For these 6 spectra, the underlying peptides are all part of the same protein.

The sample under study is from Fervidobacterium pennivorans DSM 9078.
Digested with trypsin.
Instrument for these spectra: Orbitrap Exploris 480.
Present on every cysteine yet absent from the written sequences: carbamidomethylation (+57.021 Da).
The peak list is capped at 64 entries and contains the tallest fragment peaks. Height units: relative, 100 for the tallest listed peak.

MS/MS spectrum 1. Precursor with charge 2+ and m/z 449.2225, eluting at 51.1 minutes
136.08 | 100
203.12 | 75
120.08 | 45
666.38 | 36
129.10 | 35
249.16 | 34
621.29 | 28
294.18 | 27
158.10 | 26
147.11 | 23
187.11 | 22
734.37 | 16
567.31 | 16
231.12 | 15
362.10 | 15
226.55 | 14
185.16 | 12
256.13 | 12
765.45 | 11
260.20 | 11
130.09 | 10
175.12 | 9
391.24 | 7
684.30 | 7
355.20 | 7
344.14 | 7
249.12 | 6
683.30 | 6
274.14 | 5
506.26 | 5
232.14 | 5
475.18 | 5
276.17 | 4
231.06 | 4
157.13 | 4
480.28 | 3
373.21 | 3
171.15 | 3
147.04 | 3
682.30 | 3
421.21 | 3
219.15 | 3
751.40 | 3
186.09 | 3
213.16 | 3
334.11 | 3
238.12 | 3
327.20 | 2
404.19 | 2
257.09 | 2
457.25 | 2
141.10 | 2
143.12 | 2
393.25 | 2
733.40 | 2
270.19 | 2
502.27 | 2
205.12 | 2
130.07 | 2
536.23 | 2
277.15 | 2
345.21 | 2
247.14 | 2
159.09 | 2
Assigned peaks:
  147.11 y1 +K
  260.20 y2 +L
  391.24 y3 +M
  506.26 y4 +D
  621.29 y5 +D
  734.37 y6 +I
  277.15 b2 +YI
  129.10 y1-H2O
  130.09 y1-NH3
  249.16 a2
  344.14 int. IDD
  362.10 int. DDM
  475.18 int. IDDM
  136.08 immonium Y
Putative IDs:
* YIDDMLK (0.99)
Another precursor seems to contribute: MVVSSVFK, charge 2, m/z 448.75; its peaks: b2 231.12, y2 294.18, y3 393.25, y4 480.28, y5 567.31, y6 666.38, y7 765.45

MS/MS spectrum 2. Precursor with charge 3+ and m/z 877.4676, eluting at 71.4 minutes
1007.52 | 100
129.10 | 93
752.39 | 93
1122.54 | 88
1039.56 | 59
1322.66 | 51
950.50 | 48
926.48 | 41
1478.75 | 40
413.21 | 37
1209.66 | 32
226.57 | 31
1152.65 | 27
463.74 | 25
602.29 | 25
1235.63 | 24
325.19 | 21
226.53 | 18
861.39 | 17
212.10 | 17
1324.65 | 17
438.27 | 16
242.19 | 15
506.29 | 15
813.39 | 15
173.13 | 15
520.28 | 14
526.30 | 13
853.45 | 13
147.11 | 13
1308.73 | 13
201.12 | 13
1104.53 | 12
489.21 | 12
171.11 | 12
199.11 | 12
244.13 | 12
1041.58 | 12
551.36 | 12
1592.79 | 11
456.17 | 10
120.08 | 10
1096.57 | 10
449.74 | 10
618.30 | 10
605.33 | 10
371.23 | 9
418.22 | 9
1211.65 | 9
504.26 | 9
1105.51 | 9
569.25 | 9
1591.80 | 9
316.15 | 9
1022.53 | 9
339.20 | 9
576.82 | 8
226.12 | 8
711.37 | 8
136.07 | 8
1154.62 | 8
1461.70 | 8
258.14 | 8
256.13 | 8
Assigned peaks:
  147.11 y1 +K
  413.21 y3 +HE
  526.30 y4 +I
  752.39 y6 +PE
  853.45 y7 +T
  950.50 y8 +P
  1007.52 y9 +G
  504.26 y9++
  1122.54 y10 +D
  1235.63 y11 +L
  1322.66 y12 +S
  711.37 y13++ +V
  1478.75 y14 +G
  242.19 b2 +LK
  371.23 b3 +E
  602.29 b5 +AC
  813.39 b7 +PN
  926.48 b8 +L
  463.74 b8++
  1039.56 b9 +L
  520.28 b9++
  1152.65 b10 +I
  576.82 b10++
  1209.66 b11 +G
  605.33 b11++
  1308.73 b12 +V
  129.10 y1-H2O
  258.14 y2-H2O
  418.22 y7-H2O++
  1104.53 y10-H2O
  1105.51 y10-NH3
  1022.53 b9-NH3
  171.11 int. IG
  173.13 int. SL-CO
  199.11 int. PT
  201.12 int. SL
  212.10 int. PN
  226.12 int. GVS-H2O
  244.13 int. GVS
  256.13 int. GPT
  316.15 int. SLD
  325.19 int. PNL
  438.27 int. PNLL
  489.21 int. KEAC
  551.36 int. PNLLI
Putative IDs:
* LKEACPNLLIGVSLDGPTPEIHEK (0.99)

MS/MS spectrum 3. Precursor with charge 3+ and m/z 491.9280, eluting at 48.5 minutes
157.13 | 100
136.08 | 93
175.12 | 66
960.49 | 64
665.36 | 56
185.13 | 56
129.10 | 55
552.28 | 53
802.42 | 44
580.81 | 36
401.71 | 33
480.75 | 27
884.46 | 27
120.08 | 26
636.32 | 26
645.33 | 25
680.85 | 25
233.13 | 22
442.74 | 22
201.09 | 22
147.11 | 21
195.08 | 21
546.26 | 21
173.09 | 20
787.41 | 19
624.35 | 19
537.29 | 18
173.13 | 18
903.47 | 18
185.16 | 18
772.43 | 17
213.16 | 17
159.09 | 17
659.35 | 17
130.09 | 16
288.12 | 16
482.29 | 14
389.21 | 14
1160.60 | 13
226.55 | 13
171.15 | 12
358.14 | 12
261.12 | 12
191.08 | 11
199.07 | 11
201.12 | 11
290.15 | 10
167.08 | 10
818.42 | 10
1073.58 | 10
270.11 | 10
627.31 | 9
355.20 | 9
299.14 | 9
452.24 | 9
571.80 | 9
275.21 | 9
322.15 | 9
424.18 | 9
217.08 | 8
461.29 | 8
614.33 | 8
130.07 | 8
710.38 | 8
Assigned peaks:
  175.12 y1 +R
  290.15 y2 +D
  389.21 y3 +V
  552.28 y4 +Y
  665.36 y5 +L
  802.42 y6 +H
  401.71 y6++
  903.47 y7 +T
  452.24 y7++
  960.49 y8 +G
  480.75 y8++
  1073.58 y9 +L
  537.29 y9++
  1160.60 y10 +S
  580.81 y10++
  645.33 y11++ +E
  680.85 y12++ +A
  185.13 b2 +LA
  571.80 y10-H2O++
  636.32 y11-H2O++
  157.13 a2
  173.09 int. AE-CO
  173.13 int. SL-CO
  199.07 int. ES-H2O
  201.09 int. AE
  201.12 int. SL
  217.08 int. ES
  270.11 int. AES-H2O
  288.12 int. AES
  136.08 immonium Y
Putative IDs:
* LAESLGTHLYVDR (0.99)

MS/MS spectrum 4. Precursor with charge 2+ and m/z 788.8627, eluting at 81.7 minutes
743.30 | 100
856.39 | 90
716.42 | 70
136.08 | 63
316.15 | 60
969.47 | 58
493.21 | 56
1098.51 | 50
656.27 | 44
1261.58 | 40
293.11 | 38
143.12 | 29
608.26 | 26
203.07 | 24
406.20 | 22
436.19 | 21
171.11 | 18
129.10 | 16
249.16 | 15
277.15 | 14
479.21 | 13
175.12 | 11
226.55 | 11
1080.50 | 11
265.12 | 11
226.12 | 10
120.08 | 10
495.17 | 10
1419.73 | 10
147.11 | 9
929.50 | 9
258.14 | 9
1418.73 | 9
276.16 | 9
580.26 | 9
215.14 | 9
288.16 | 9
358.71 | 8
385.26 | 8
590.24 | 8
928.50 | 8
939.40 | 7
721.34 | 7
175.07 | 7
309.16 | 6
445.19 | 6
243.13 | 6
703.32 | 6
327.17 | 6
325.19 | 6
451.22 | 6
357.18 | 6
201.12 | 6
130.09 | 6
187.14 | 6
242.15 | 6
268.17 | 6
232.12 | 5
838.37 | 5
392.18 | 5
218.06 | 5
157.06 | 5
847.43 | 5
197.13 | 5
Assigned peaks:
  147.11 y1 +K
  276.16 y2 +E
  436.19 y3 +C
  493.21 y4 +G
  656.27 y5 +Y
  743.30 y6 +S
  856.39 y7 +L
  969.47 y8 +I
  1098.51 y9 +E
  1261.58 y10 +Y
  203.07 b2 +SD
  316.15 b3 +I
  479.21 b4 +Y
  608.26 b5 +E
  721.34 b6 +I
  129.10 y1-H2O
  130.09 y1-NH3
  258.14 y2-H2O
  838.37 y7-H2O
  1080.50 y9-H2O
  590.24 b5-H2O
  175.07 a2
  288.16 a3
  451.22 a4
  580.26 a5
  201.12 int. LS
  215.14 int. EI-CO
  218.06 int. GC
  243.13 int. EI
  249.16 int. IY-CO
  265.12 int. YE-CO
  277.15 int. IY
  293.11 int. YE
  392.18 int. DIY
  406.20 int. IYE
  136.08 immonium Y
Putative IDs:
* SDIYEILSYGCEK (0.99)
Another precursor seems to contribute: GIATLLENMPQTYPDPPHPIR, charge 3, m/z 787.41; its peaks: b2 171.11, y1 175.12, b3 242.15, y3 385.26, y6 716.42, y8 928.50

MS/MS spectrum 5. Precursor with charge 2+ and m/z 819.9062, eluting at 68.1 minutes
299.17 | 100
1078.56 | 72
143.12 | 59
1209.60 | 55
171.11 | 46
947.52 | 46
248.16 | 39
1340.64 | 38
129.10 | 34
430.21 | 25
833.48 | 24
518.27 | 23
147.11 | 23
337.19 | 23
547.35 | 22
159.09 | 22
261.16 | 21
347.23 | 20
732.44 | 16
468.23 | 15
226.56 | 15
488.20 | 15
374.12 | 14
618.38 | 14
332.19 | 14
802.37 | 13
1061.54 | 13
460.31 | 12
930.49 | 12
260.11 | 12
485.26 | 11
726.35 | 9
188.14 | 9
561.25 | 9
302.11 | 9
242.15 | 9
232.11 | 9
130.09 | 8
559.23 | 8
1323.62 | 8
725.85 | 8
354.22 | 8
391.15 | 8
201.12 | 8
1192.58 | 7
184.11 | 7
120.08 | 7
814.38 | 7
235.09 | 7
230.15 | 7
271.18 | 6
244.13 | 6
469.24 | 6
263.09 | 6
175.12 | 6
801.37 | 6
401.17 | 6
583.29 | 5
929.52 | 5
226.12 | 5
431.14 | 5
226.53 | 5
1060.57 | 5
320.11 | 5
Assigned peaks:
  147.11 y1 +K
  248.16 y2 +T
  347.23 y3 +V
  460.31 y4 +L
  547.35 y5 +S
  618.38 y6 +A
  833.48 y8 +TN
  947.52 y9 +N
  1078.56 y10 +M
  1209.60 y11 +M
  1340.64 y12 +M
  171.11 b2 +GL
  299.17 b3 +Q
  430.21 b4 +M
  561.25 b5 +M
  129.10 y1-H2O
  130.09 y1-NH3
  230.15 y2-H2O
  930.49 y9-NH3
  1061.54 y10-NH3
  1192.58 y11-NH3
  1323.62 y12-NH3
  725.85 y13-H2O++
  143.12 a2
  271.18 a3
  201.12 int. SL
  232.11 int. QM-CO
  242.15 int. LQ
  260.11 int. QM
  263.09 int. MM
  391.15 int. QMM
  726.35 y13-H2O++ isotope
Putative IDs:
* GLQMMMNTNASLVTK (0.99)

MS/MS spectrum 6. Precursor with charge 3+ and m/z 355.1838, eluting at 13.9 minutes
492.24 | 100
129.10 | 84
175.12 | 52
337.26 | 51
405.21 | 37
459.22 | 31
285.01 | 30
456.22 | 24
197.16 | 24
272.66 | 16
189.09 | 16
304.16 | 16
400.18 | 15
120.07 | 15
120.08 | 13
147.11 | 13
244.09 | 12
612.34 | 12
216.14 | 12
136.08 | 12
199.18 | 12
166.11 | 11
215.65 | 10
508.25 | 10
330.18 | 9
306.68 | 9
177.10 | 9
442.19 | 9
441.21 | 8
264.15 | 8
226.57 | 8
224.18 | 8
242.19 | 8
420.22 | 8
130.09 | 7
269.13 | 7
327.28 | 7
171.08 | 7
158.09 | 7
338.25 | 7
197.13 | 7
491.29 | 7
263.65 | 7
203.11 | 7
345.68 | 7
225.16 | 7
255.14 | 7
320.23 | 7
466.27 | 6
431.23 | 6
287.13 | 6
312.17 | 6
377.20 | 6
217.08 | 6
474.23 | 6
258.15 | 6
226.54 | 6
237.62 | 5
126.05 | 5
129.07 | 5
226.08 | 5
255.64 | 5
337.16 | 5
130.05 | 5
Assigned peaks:
  175.12 y1 +R
  304.16 y2 +E
  405.21 y3 +T
  203.11 y3++
  492.24 y4 +S
  216.14 b2 +SK
  330.18 b3 +N
  459.22 b4 +E
  158.09 y1-NH3
  287.13 y2-NH3
  474.23 y4-H2O
  237.62 y4-H2O++
  312.17 b3-H2O
  441.21 b4-H2O
  442.19 b4-NH3
  431.23 a4
Putative IDs:
* SKNELSTER (0.99)

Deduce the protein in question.
Fe-S oxidoreductase (Ferpe_1198, H9UCP3).

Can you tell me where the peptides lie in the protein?
SKNELSTER (32-40), SDIYEILSYGCEK (67-79), GLQMMMNTNASLVTK (80-94), LKEACPNLLIGVSLDGPTPEIHEK (100-123), YIDDMLK (160-166), LAESLGTHLYVDR (167-179).

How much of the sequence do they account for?
81 of 314 residues; coverage 26%.